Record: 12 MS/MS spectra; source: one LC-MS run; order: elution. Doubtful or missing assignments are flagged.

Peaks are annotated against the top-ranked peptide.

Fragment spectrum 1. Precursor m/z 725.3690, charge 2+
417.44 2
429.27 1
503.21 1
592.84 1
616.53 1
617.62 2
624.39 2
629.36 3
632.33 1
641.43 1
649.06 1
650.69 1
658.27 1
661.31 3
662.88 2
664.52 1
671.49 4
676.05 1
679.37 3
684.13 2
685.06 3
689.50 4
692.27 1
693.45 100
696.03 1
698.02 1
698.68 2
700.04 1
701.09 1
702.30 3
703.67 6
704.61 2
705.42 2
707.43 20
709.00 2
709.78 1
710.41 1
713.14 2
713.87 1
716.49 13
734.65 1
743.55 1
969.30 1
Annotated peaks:
629.36,b4+
716.49,precursor-H2O++
Possible sequences:
1) [TMT6plex]-TNALAM[Oxidation]GENQR - 0.90
Elemental formula: C55[13C]4H101N18[15N]O21S
Protein match: Protein Daple (CCDC88C, Q9P219)
Location: 1243-1253
Species: Homo sapiens

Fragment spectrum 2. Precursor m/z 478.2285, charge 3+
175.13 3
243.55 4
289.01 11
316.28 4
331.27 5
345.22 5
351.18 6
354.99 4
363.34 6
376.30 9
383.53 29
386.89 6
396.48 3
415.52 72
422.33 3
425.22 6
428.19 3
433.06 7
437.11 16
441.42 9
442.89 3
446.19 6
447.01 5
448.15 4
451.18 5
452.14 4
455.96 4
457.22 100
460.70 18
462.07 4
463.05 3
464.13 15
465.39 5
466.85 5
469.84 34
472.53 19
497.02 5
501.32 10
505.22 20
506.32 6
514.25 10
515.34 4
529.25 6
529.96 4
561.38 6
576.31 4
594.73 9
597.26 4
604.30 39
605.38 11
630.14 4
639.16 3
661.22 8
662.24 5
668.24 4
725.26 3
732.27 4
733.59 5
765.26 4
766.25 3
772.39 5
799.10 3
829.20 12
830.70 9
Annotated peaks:
175.13,y1+
514.25,y4+
661.22,y5+
331.27,y5++
732.27,y6+
415.52,y7++
345.22,b1+
505.22,b2+
604.30,b3+
772.39,b5+
460.70,b6++
594.73,b8++
576.31,a3+
472.53,precursor-H2O+++
506.32,b2+ M+1
515.34,y4+ M+1
605.38,b3+ M+1
Possible sequences:
1) [TMT6plex]-DC[Carbamidomethyl]VPAM[Oxidation]MHAR - 0.70
2) [TMT6plex]-DC[Carbamidomethyl]VPAMM[Oxidation]HAR - 0.30
Protein match: WASH complex subunit 4 (WASHC4, Q2M389)
Location: 639-648
Species: Homo sapiens

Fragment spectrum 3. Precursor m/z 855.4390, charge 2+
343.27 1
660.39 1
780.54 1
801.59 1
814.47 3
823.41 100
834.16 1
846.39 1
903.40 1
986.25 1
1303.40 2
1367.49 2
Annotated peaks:
1367.49,y13+
343.27,b1+
660.39,b4+
Possible sequences:
1) [TMT6plex]-ITSEM[Oxidation]GSASQANIR - 0.90
Elemental formula: C66[13C]4H121N20[15N]O26S
Protein match: HEAT repeat-containing protein 1 (HEATR1, Q9H583)
Location: 1792-1805
Species: Homo sapiens

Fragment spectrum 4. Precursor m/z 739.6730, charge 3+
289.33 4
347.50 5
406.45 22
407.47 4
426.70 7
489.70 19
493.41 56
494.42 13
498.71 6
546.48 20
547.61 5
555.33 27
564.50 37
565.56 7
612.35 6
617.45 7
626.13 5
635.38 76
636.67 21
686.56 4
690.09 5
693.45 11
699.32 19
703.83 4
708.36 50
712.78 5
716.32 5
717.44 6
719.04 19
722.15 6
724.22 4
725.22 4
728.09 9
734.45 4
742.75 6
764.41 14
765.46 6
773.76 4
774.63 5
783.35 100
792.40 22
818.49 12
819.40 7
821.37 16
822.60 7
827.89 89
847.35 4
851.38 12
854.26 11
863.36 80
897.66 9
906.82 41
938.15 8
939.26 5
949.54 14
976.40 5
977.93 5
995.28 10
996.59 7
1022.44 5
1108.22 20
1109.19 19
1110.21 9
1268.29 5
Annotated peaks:
406.45,y3+
493.41,y4+
564.50,y5+
635.38,y6+
734.45,y7+
821.37,y8+
949.54,y9+
693.45,b4+
764.41,b5+
851.38,b6+
863.36,b15++
906.82,b16++
617.45,y6-H2O+
717.44,y7-NH3+
690.09,b11-H2O++
818.49,b14-H2O++
854.26,b15-H2O++
897.66,b16-H2O++
407.47,y3+ M+1
494.42,y4+ M+1
565.56,y5+ M+1
765.46,b5+ M+1
Possible sequences:
1) [TMT6plex]-C[Carbamidomethyl]GVM[Oxidation]ASSGLC[Carbamidomethyl]QSVAASC[Carbamidomethyl]AR - 0.99
Elemental formula: C83[13C]4H150N27[15N]O31S4
Protein match: Microfibrillar-associated protein 2 (MFAP2, P55001)
Location: 160-178
Species: Homo sapiens

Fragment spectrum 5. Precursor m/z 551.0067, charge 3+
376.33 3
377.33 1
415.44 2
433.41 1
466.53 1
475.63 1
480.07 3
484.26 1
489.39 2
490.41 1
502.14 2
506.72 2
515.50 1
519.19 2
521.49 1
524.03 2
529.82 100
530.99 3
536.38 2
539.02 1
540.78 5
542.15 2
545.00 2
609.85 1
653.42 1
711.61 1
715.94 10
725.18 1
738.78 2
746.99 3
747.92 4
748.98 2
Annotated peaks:
376.33,y1+
480.07,b4++
Possible sequences:
1) [TMT6plex]-LK[TMT6plex]EEM[Oxidation]LGK[TMT6plex] - 0.85
Elemental formula: C65[13C]12H134N13[15N]3O20S
Protein match: Tetratricopeptide repeat protein 1 (TTC1, Q99614)
Location: 243-250
Species: Homo sapiens

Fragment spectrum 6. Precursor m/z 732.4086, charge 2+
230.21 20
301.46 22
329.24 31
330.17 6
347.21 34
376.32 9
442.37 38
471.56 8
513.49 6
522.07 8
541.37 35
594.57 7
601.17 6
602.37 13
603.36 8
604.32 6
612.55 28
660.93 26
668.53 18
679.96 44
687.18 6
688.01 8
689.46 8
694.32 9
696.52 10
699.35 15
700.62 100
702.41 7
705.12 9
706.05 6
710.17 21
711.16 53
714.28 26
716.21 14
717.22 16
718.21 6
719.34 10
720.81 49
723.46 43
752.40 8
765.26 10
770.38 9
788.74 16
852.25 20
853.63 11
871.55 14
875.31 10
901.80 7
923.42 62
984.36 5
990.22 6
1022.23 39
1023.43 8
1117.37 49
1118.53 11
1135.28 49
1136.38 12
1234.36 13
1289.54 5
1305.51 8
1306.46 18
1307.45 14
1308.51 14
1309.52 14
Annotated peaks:
347.21,y3+
694.32,y6+
765.26,y7+
852.25,y8+
923.42,y9+
1022.23,y10+
1135.28,y11+
329.24,b1+
442.37,b2+
541.37,b3+
612.55,b4+
699.35,b5+
770.38,b6+
871.55,b7+
1117.37,b9+
1289.54,b11+
594.57,b4-H2O+
752.40,b6-H2O+
853.63,b7-H2O+
984.36,b8-H2O+
513.49,a3+
723.46,precursor-H2O++
1023.43,y10+ M+1
1118.53,b9+ M+1
1136.38,y11+ M+1
Possible sequences:
1) [TMT6plex]-VLVASATMDTAR - 0.99
Elemental formula: C59[13C]4H111N16[15N]O20S
Protein match: Pre-mRNA-splicing factor ATP-dependent RNA helicase DHX16 (DHX16, O60231)
Location: 548-559
Species: Homo sapiens

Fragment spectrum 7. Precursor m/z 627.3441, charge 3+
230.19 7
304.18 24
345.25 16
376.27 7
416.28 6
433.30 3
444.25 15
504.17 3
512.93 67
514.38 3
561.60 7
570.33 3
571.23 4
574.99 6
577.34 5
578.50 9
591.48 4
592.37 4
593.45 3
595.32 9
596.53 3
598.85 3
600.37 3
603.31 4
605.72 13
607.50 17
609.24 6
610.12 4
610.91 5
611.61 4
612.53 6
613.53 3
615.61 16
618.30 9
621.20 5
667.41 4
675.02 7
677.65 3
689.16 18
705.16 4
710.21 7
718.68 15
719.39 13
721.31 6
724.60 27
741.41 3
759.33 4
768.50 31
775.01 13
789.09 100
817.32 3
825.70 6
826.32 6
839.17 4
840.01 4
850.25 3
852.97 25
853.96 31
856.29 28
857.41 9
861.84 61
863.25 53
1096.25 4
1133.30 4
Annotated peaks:
304.18,y2+
433.30,y3+
504.17,y4+
667.41,y5+
570.33,y7++
718.68,y10++
768.50,y11++
345.25,b1+
444.25,b2+
741.41,b5+
856.29,b6+
607.50,b7++
689.16,b8++
724.60,b9++
789.09,b10++
512.93,y6++ or y11+++
618.30,y8-NH3++ or y8-H2O++
857.41,b6+ M+1
Possible sequences:
1) [TMT6plex]-DVPSLDK[TMT6plex]YAEER - 0.99
Elemental formula: C77[13C]8H136N18[15N]2O27
Protein match: General transcription factor IIH subunit 4 (GTF2H4, Q92759)
Location: 144-155
Species: Homo sapiens

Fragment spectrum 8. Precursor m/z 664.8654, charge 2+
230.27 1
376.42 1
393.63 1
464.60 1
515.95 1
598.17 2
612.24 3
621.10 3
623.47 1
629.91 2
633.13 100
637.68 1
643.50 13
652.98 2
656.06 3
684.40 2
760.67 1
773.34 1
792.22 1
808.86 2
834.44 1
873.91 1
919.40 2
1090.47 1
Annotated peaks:
808.86,y6+
684.40,b4+
656.06,precursor-H2O++
Possible sequences:
1) [TMT6plex]-YAGYPM[Oxidation]LIR - 0.90
Elemental formula: C59[13C]4H98N13[15N]O15S
Protein match: DnaJ homolog subfamily C member 13 (DNAJC13, O75165)
Location: 1392-1400
Species: Homo sapiens

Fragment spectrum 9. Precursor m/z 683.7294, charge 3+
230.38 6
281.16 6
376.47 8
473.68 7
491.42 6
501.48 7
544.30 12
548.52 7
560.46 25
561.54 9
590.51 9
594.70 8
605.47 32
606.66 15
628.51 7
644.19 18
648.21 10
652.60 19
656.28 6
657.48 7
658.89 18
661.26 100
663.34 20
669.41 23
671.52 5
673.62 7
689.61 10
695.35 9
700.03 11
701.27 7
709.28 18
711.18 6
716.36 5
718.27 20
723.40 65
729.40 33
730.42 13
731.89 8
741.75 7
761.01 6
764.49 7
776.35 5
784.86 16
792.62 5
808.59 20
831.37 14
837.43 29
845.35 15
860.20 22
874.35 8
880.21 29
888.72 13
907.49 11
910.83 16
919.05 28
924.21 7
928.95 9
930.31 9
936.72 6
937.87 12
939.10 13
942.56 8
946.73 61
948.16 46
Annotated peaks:
605.47,y5+
661.26,y9++
718.27,y10++
831.37,y12++
860.20,y13++
501.48,b3+
729.40,b5+
594.70,b7++
658.89,b8++
723.40,b9++
888.72,b12++
716.36,y6-H2O+
845.35,b11++ or y7-NH3+
606.66,y5+ M+1
730.42,b5+ M+1
Possible sequences:
1) [TMT6plex]-TGLIDK[TMT6plex]TQEPFSVR - 0.99
Elemental formula: C86[13C]8H155N21[15N]2O27
Protein match: mRNA-capping enzyme (RNGTT, O60942)
Location: 398-411
Species: Homo sapiens

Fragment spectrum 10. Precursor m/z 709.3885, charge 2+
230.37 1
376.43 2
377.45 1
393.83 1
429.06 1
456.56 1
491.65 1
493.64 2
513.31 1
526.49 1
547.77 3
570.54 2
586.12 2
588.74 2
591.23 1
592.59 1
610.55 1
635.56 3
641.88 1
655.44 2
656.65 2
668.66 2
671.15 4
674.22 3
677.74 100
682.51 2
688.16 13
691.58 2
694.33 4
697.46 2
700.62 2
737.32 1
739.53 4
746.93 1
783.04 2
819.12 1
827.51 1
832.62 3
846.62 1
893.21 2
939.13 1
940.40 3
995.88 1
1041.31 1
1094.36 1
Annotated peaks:
586.12,y4+
940.40,y7+
832.62,b5+
Possible sequences:
1) [TMT6plex]-M[Oxidation]TILQTYFR - 0.90
Elemental formula: C62[13C]4H105N14[15N]O17S
Protein match: V-type proton ATPase subunit G 1 (ATP6V1G1, O75348)
Location: 81-89
Species: Homo sapiens

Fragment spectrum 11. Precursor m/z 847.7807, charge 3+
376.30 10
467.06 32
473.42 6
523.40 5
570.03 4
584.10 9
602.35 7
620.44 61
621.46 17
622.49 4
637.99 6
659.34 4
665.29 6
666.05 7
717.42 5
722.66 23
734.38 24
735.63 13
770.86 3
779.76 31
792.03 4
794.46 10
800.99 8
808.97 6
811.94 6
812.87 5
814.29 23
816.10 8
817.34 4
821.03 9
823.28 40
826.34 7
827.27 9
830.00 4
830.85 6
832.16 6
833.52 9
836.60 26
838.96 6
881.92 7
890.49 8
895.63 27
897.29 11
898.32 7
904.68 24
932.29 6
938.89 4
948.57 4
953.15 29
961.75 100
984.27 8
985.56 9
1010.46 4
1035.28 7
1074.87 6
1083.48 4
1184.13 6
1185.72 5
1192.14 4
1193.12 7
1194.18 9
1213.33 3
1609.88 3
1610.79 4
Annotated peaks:
376.30,y1+
523.40,y2+
620.44,y3+
734.38,y4+
897.29,y5+
984.27,y6+
1609.88,y11+
467.06,b4++
584.10,b6++
665.29,b7++
722.66,b8++
779.76,b9++
823.28,b10++
904.68,b11++
961.75,b12++
1083.48,b14++
602.35,y3-H2O+
717.42,y4-NH3+
895.63,b11-H2O++
814.29,b10-H2O++ or b10-NH3++
621.46,y3+ M+1
898.32,y5+ M+1
Possible sequences:
1) [TMT6plex]-K[TMT6plex]TEDSFYNNSYNPFK[TMT6plex] - 0.99
Elemental formula: C108[13C]12H176N23[15N]3O34
Protein match: EH domain-binding protein 1 (EHBP1, Q8NDI1)
Location: 298-312
Species: Homo sapiens

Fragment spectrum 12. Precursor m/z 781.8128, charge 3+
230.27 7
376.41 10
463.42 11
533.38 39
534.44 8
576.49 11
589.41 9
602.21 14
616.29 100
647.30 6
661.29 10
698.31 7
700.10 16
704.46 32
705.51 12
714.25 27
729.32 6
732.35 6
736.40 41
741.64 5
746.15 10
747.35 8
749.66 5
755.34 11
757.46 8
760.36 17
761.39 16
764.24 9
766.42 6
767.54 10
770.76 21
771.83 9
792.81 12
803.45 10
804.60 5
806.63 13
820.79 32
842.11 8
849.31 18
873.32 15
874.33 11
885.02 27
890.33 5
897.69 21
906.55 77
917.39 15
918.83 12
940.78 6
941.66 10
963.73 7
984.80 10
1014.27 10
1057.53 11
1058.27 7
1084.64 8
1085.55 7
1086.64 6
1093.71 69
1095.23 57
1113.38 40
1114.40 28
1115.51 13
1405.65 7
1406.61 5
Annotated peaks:
376.41,y1+
463.42,y2+
576.49,y3+
647.30,y4+
704.46,y5+
803.45,y6+
917.39,y7+
1113.38,y9+
736.40,y10++
792.81,y11++
842.11,y12++
906.55,y13++
963.73,y14++
1014.27,y15++
533.38,b3+
661.29,b4+
760.36,b5+
873.32,b6+
616.29,b7++
714.25,b9++
770.76,b10++
820.79,b11++
849.31,b12++
885.02,b13++
940.78,b14++
984.80,b15++
732.35,a5+
534.44,b3+ M+1
705.51,y5+ M+1
804.60,y6+ M+1
1114.40,y9+ M+1
Possible sequences:
1) [TMT6plex]-STDQVIK[TMT6plex]PVNVGALSK[TMT6plex] - 0.99
Elemental formula: C96[13C]12H186N23[15N]3O30
Protein match: Protein-tyrosine sulfotransferase 1 (TPST1, O60507)
Location: 286-301
Species: Homo sapiens

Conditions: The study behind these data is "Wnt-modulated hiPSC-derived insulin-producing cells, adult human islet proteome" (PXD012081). The origin of the sample is Homo sapiens. Recorded for this sample: run type: fraction series; material: hiPSC-derived pancreatic endocrine cells and adult pancreatic islets (mixed in TMT pool); extract: basic pH reversed-phase peptide fraction. Digestion of the proteins employed trypsin. Acquisition: CID on Orbitrap Fusion. MS2 resolution: low (0.5 m/z tolerance).